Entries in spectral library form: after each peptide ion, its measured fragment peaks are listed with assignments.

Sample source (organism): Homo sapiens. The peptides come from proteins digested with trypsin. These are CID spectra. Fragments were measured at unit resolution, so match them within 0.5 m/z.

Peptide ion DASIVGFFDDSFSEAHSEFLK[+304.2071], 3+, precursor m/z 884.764
[
  1084.51;100 "y16++"
  1134.02;62 "y17++"
  1083.99;52
  1085.13;51
  982.44;41 "y14++"
  451.35;35 "y1"
  981.92;35
  1134.58;32
  564.40;25 "y2"
  1133.52;25
  1074.03;24
  867.44;24
  1056.00;23 "y15++"
  1073.53;21
  908.88;19 "y13++"
  677.43;18
  982.95;18
  808.54;17
  871.16;16
  866.80;15
  1045.42;15 "b19++"
  1102.54;15
  1055.45;14
  870.80;13
  1065.97;13
  836.92;13
  832.98;12
  988.94;11
  908.37;11
  837.40;11 "b8"
  1066.49;10
  909.43;10
  793.88;10 "y11++ or y18+++"
  756.38;10 "y17+++"
  1056.52;9
  1102.00;9
  1044.95;9
  486.27;9 "b5"
  1045.94;9
  923.37;8
  711.47;8 "y3"
  452.33;7 "y1 isotope"
  749.92;7 "y10++"
  981.44;7
  921.61;7
  1074.54;6
  522.37;6
  690.33;6 "b7"
  823.38;6
  822.92;6
  1101.48;6 "b20++"
  369.16;6 "b4-H2O"
  387.18;6 "b4"
  1065.00;6
  833.45;6
  971.83;6
  923.93;6
  865.14;6
  707.47;5
  873.25;5
  967.92;5
  845.35;5
  850.89;5 "y12++"
  851.84;5
]
ID confidence: 0.99